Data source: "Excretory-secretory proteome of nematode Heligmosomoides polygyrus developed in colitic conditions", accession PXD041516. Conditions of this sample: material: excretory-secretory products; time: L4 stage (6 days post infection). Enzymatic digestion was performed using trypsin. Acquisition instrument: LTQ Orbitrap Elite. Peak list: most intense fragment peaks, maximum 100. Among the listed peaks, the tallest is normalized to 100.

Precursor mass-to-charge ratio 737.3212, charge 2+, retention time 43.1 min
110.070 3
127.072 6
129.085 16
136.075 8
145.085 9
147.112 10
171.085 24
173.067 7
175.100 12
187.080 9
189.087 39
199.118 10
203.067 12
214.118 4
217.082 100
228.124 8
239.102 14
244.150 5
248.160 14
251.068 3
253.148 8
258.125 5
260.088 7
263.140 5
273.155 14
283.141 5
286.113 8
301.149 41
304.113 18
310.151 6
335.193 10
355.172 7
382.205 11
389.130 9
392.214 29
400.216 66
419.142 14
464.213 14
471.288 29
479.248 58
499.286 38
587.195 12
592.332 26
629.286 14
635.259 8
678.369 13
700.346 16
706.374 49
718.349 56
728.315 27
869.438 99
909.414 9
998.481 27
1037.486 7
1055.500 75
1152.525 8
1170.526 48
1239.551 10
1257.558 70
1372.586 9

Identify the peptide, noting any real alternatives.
{"TDSN[Deamidated]GEYNLSGSTK": "99%"}

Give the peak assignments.
136.075 -> imm. Y; 147.112 -> y1; 189.087 -> a2; 203.067 -> int(DS); 217.082 -> b2; 248.160 -> y2; 260.088 -> int(SN[Deamidated]G); 304.113 -> b3; 335.193 -> y3; 389.130 -> int(SN[Deamidated]GE); 392.214 -> y4; 419.142 -> b4; 479.248 -> y5; 587.195 -> b6-H2O; 592.332 -> y6; 629.286 -> y12 2+; 706.374 -> y7; 728.315 -> parent-H2O 2+; 869.438 -> y8; 998.481 -> y9; 1037.486 -> y10-H2O; 1055.500 -> y10; 1152.525 -> y11-H2O; 1170.526 -> y11; 1239.551 -> y12-H2O; 1257.558 -> y12; 1372.586 -> y13

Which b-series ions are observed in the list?
b2, b3 and b4.

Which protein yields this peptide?
Transthyretin-like family protein (HPBE_LOCUS10974, A0A183FSN3), residues 68 to 81 (other genes whose proteins hold it: 1).

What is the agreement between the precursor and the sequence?
A theoretical m/z of 737.3206 puts the error at +0.8 ppm.

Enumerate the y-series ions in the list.
y1, y2, y3, y4, y5, y6, y7, y8, y9, y10, y11, y12 and y13.